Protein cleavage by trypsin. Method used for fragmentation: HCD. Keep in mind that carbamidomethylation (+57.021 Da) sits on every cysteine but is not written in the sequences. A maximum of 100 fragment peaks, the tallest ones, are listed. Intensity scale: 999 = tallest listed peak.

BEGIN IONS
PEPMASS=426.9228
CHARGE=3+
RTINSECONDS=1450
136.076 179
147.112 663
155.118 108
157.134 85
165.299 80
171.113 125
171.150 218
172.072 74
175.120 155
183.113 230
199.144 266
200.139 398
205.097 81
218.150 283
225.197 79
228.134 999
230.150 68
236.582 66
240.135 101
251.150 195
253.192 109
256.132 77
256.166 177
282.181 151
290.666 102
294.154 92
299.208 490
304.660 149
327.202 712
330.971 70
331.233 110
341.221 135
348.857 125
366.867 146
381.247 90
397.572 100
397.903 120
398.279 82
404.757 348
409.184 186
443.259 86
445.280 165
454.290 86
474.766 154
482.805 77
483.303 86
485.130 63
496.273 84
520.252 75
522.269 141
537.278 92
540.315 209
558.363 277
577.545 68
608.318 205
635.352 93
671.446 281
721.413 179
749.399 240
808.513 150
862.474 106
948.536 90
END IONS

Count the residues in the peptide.
12 amino acid residues.

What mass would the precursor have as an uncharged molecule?
The calculation (m/z − 1.00728) × 3 returns 1277.747 Da.

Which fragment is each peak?
y1 147.112, b2 200.139, y7++ 404.757, y2 218.150, y6 671.446, y5 558.363, b2-NH3 183.113, y10++ 540.315, b6 608.318, internal DGVH 409.184, b7 721.413, y4 445.280, b9++ 474.766, y7 808.513, b6++ 304.660, internal IIN 341.221, y3 331.233, internal GVH 294.154, b9 948.536, y8++ 454.290, y9++ isotope 483.303, y9++ 482.805

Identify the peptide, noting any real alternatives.
AKDGVHIINLAK
Chance of being right: 99%
Also possible: none close

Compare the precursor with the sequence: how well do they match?
The expected m/z is 426.9225, making the error +0.8 ppm.

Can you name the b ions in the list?
b2, b6, b7 and b9.

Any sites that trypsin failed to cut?
1 altogether: after K2.

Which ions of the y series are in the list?
y1, y2, y3, y4, y5, y6, y7, y8, y9 and y10.